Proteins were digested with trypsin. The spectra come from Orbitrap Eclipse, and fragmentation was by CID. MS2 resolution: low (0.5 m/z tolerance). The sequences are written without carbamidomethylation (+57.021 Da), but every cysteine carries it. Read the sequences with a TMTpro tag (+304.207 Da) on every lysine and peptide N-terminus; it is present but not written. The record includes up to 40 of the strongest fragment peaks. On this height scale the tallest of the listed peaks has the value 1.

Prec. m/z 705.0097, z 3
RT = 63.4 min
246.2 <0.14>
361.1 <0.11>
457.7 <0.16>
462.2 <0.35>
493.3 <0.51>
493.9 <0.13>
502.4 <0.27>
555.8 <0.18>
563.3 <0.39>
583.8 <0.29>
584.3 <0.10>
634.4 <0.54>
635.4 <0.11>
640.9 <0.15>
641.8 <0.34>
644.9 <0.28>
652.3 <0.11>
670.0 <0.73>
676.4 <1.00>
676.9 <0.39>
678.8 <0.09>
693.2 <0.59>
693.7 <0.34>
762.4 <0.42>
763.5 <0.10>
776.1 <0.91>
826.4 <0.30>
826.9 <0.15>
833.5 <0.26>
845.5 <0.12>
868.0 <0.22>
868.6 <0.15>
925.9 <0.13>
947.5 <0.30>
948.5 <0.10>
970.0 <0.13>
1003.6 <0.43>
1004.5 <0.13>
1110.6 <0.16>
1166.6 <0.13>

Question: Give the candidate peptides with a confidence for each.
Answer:
#1 TYFESAYNAQATTDAR	99%

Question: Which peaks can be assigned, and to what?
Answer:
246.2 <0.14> [y2]
361.1 <0.11> [y3]
457.7 <0.16> [n/a]
462.2 <0.35> [y4]
493.3 <0.51> [n/a]
493.9 <0.13> [n/a]
502.4 <0.27> [b6++]
555.8 <0.18> [y10++]
563.3 <0.39> [y5]
583.8 <0.29> [b7++]
584.3 <0.10> [n/a]
634.4 <0.54> [y6]
635.4 <0.11> [y6 isotope]
640.9 <0.15> [b8++]
641.8 <0.34> [n/a]
644.9 <0.28> [n/a]
652.3 <0.11> [n/a]
670.0 <0.73> [n/a]
676.4 <1.00> [b9++]
676.9 <0.39> [n/a]
678.8 <0.09> [n/a]
693.2 <0.59> [n/a]
693.7 <0.34> [n/a]
762.4 <0.42> [y7]
763.5 <0.10> [y7 isotope]
776.1 <0.91> [b11++]
826.4 <0.30> [b12++]
826.9 <0.15> [n/a]
833.5 <0.26> [y8]
845.5 <0.12> [b4]
868.0 <0.22> [b13-H2O++]
868.6 <0.15> [n/a]
925.9 <0.13> [n/a]
947.5 <0.30> [y9]
948.5 <0.10> [y9 isotope]
970.0 <0.13> [b15++]
1003.6 <0.43> [b6]
1004.5 <0.13> [b6 isotope]
1110.6 <0.16> [y10]
1166.6 <0.13> [b7]

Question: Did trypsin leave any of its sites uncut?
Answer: Missed sites: 0.

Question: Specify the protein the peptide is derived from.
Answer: Acyl carrier protein (KY5_7991, A0A291QMS7), residues 228 to 243.

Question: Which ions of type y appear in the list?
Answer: y2, y3, y4, y5, y6, y7, y8, y9 and y10.

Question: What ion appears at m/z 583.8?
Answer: At m/z 583.8: b7++, corresponding to the first 7 residues (TYFESAY), charge 2+.